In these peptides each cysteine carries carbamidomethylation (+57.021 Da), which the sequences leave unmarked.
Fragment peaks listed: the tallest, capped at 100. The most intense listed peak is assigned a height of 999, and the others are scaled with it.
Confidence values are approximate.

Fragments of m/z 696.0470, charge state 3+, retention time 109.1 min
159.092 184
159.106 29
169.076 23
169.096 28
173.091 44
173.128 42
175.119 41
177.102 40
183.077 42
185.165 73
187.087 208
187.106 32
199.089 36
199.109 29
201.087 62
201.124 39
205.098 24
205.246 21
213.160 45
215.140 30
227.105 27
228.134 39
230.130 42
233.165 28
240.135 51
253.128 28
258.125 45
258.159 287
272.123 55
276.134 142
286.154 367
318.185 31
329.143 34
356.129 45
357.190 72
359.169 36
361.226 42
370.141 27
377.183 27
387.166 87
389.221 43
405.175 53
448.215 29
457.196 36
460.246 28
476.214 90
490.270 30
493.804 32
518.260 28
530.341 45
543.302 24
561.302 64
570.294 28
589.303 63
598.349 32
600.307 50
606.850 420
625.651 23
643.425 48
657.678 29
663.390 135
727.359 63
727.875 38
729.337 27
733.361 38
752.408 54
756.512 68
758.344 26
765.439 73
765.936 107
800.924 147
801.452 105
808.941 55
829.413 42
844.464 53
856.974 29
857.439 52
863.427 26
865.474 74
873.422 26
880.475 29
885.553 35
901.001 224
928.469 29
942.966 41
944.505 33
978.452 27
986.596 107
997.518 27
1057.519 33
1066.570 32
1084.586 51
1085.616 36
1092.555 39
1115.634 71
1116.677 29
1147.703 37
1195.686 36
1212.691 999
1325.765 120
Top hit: VWAEAGFLPETELLNLRK, probability 0.99
Modified residues: none
Chemical formula: C97H152N24O27
Mass error: -3.2 ppm
Matched intensity: 61%
From protein: Transketolase (Tkt, G3GUU5)
Location: 85-102
Protein's organism: Cricetulus griseus
Measured neutral mass: 2085.119 Da
Peak identities: imm W 159.092, int AE-CO 173.091, int GF-CO 177.102, int AE-H2O 183.077, int AE 201.087, int GF 205.098, int LN 228.134, int WA-CO 230.130, int WA 258.125, a2 258.159, int AEA 272.123, int AGF 276.134, b2 286.154, int AEAG 329.143, b3 357.190, int WAE 387.166, int AGFL 389.221, int EAGF 405.175, y8^2+ 493.804, y4 530.341, y10^2+ 606.850, y5 643.425, y11^2+ 663.390, y6 756.512, y13^2+ 765.439, y13^2+ 13C 765.936, y15-NH3^2+ 856.974, y15^2+ 865.474, y7 885.553, y16^2+ 901.001, y8 986.596, y9 1115.634, y10-NH3 1195.686, y10 1212.691, y11 1325.765

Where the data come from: Biological source: Cricetulus griseus. Conditions of this sample: strain: CHO-K1 (monoclonal antibody producing); material: cells; medium: SFM-II; treatment: 37 °C (no shift). The protein sample was treated with trypsin for digestion. Peptides were fragmented with HCD and the spectra were recorded on Orbitrap Eclipse.